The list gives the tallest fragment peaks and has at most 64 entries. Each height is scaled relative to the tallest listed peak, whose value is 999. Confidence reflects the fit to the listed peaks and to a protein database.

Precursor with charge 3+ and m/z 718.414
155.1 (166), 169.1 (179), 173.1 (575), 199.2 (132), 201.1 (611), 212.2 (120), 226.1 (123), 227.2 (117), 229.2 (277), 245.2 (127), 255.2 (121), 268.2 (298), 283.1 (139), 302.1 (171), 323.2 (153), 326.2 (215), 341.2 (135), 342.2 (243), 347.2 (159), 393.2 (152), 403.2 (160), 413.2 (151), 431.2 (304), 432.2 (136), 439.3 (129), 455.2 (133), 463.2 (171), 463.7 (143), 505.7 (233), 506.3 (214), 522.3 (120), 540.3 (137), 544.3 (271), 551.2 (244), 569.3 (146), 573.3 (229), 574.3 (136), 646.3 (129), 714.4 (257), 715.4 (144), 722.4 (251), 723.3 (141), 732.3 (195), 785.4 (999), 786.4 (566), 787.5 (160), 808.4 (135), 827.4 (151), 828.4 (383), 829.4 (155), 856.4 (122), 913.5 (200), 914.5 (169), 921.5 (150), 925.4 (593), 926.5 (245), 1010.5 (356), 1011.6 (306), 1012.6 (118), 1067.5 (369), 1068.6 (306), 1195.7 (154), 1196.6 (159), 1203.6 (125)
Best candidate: SLTPAVYILGAGPGAPDLLTVK, probability 99%
PTMs: none | Bonds covered: 12 of 21 | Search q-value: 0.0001 | Protein: Precorrin-4 C11-methyltransferase (Tery_1552, Q115J2) | Organism: Trichodesmium erythraeum
Fragment matches:
155.1 166 ?
169.1 179 ?
173.1 575 a2
199.2 132 ?
201.1 611 b2
212.2 120 ?
226.1 123 ?
227.2 117 ?
229.2 277 ?
245.2 127 ?
255.2 121 ?
268.2 298 ?
283.1 139 ?
302.1 171 b3
323.2 153 ?
326.2 215 ?
341.2 135 ?
342.2 243 ?
347.2 159 y3
393.2 152 y7^2
403.2 160 ?
413.2 151 ?
431.2 304 ?
432.2 136 ?
439.3 129 ?
455.2 133 ?
463.2 171 ?
463.7 143 ?
505.7 233 y10^2
506.3 214 ?
522.3 120 ?
540.3 137 ?
544.3 271 b11^2
551.2 244 b6-H2O
569.3 146 b6
573.3 229 y5
574.3 136 ?
646.3 129 ?
714.4 257 b7-H2O
715.4 144 b7-H2O iso1
722.4 251 ?
723.3 141 ?
732.3 195 b7
785.4 999 y7
786.4 566 y7 iso1
787.5 160 ?
808.4 135 ?
827.4 151 b8-H2O
828.4 383 ?
829.4 155 ?
856.4 122 y8
913.5 200 y9
914.5 169 ?
921.5 150 ?
925.4 593 ?
926.5 245 ?
1010.5 356 y10
1011.6 306 ?
1012.6 118 ?
1067.5 369 y11
1068.6 306 y11 iso1
1195.7 154 y13
1196.6 159 ?
1203.6 125 ?

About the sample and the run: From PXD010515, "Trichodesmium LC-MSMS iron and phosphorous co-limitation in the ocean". Organism of origin: Trichodesmium erythraeum IMS101. Sample conditions: strain: IMS101. Protein cleavage by trypsin. MS instrument: Orbitrap Fusion. MS2 resolution: low (0.5 m/z tolerance).